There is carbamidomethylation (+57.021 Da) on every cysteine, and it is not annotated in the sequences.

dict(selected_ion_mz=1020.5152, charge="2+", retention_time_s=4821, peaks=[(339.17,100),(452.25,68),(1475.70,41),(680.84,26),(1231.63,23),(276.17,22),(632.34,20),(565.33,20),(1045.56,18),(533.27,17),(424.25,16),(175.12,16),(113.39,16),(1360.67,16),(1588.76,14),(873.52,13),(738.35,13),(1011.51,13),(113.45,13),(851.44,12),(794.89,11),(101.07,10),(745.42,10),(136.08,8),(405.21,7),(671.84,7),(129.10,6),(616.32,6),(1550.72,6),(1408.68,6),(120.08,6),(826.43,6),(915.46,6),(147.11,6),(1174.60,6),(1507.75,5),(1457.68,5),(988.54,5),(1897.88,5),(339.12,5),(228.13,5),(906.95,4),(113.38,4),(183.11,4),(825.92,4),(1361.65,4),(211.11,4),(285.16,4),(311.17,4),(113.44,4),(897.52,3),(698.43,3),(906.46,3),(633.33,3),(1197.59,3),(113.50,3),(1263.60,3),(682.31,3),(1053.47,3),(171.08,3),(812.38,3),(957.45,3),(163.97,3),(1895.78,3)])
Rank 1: [Gln->pyro-Glu]-QVQLIDEGEGDKIVQETR (confidence 0.99)
Theoretical neutral mass: 2039.0171 Da | Intensity explained: 81% | Cleavages seen: 16 of 17 | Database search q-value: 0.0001 | From protein: Glutamyl-tRNA(Gln) amidotransferase subunit B, chloroplastic/mitochondrial (GATB, A0A176WMY5) | Position in protein: 342-359 | Neutral mass: 2039.016 Da | Order not fixed by the main ion series: Q1-V2
Ions assigned: [(101.07, "imm Q"), (175.12, "y1"), (183.11, "a2"), (211.11, "b2"), (228.13, "internal VQ"), (276.17, "y2"), (311.17, "a3"), (339.17, "b3"), (405.21, "y3"), (424.25, "a4"), (452.25, "b4"), (533.27, "y4"), (565.33, "b5"), (616.32, "y11++"), (632.34, "y5"), (671.84, "y12-H2O++"), (680.84, "y12++"), (738.35, "y13++"), (745.42, "y6"), (794.89, "y14++"), (851.44, "y15++"), (873.52, "y7"), (906.46, "y16-H2O++"), (906.95, "y16-NH3++"), (915.46, "y16++"), (988.54, "y8"), (1011.51, "parent-H2O++"), (1045.56, "y9"), (1174.60, "y10"), (1231.63, "y11"), (1360.67, "y12"), (1408.68, "b13"), (1457.68, "y13-H2O"), (1475.70, "y13"), (1507.75, "b14"), (1588.76, "y14")]

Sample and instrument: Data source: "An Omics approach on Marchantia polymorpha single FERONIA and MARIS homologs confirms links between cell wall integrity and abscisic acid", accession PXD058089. The sample originates from Marchantia polymorpha. Recorded for this sample: run type: fraction series; material: thallus with rhizoids; pooled conditions: Tak-1, Tak-2, Mpfer-1, Mpmri-1; extract: strong cation exchange fractionation; fraction: SCX fraction 5. The protease used was trypsin. Instrument and fragmentation method: Q Exactive Plus, HCD.